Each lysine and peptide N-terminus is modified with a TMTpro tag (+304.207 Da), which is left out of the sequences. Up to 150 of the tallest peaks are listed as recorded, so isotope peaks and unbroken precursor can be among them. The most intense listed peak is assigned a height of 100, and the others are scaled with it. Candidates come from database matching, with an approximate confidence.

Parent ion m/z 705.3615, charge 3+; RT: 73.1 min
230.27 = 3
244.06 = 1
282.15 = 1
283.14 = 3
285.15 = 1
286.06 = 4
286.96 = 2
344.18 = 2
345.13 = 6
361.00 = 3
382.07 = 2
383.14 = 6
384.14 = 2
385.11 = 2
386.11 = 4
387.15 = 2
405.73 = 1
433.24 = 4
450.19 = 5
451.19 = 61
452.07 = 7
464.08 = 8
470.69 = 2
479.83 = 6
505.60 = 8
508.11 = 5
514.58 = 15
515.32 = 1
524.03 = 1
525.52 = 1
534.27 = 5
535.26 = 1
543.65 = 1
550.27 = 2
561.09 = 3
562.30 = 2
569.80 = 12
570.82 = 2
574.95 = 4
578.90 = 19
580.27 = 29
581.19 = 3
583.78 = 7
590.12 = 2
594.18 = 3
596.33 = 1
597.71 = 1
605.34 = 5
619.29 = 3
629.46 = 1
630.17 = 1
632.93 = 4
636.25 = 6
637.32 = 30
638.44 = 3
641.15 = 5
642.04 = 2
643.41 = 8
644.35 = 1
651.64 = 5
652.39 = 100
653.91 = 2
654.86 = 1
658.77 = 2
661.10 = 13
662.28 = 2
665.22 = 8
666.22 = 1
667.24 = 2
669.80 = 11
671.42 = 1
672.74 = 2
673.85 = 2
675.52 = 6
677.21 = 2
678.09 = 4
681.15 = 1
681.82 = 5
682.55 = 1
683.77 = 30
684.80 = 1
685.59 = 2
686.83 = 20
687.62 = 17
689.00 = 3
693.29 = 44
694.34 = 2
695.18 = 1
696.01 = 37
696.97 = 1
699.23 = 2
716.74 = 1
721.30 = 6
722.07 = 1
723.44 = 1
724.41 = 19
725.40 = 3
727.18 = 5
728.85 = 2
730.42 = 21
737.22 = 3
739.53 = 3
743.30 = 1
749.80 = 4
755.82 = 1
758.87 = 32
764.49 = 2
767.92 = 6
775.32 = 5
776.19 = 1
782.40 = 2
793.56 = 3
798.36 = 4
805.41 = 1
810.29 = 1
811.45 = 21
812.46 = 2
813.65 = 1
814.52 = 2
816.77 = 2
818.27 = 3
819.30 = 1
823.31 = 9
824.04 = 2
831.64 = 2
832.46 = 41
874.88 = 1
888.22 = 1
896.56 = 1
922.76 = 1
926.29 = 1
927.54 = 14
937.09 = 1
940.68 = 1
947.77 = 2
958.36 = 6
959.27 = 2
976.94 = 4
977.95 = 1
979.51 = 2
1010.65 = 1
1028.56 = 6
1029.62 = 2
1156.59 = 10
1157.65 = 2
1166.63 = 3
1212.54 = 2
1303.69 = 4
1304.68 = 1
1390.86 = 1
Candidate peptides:
1. QFM[+15.9949]AETQFSSGEK [0.99]
Modifications: oxidation on M3
Elemental formula: C80[13C]14H146N18[15N]4O30S
Backbone bonds with an ion: 8 of 12
Source protein: Caprin-1 (Caprin1, Q60865)
Residues: 296-308
Precursor neutral mass: 2113.063 Da
Fragment ions:
y1 451.19
y1 iso1 452.07
y6++ 479.83
b6-H2O++ 505.60
b6++ 514.58
b7-H2O++ 569.80
b7++ 578.90
b2 or y2 580.27
y3 637.32
y3 iso1 638.44
b8++ 652.39
y9++ 658.77
b9-H2O++ 686.83
b9++ 696.01
y4 724.41
y4 iso1 725.40
b10-H2O++ 730.42
b11-H2O++ or y11-H2O++ 758.87
b4 798.36
y5 811.45
y5 iso1 812.46
b12-H2O++ 823.31
b12++ 832.46
b5 927.54
b6 1028.56
b6 iso1 1029.62
b7 1156.59
b7 iso1 1157.65
b8 1303.69
b8 iso1 1304.68

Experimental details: Sample organism: Mus musculus. Sample details: strain: E14 embryonic stem cells, DPY30-mAID; material: cells; extract: immunoprecipitate; mixed conditions: vehicle (DMSO) 0 h and auxin 8 h; anti-RNA polymerase II and IgG control pull-downs. The protein sample was treated with trypsin for digestion. Run on Orbitrap Fusion Lumos, fragmented with CID. Expect fragment mass errors of up to 0.5 m/z.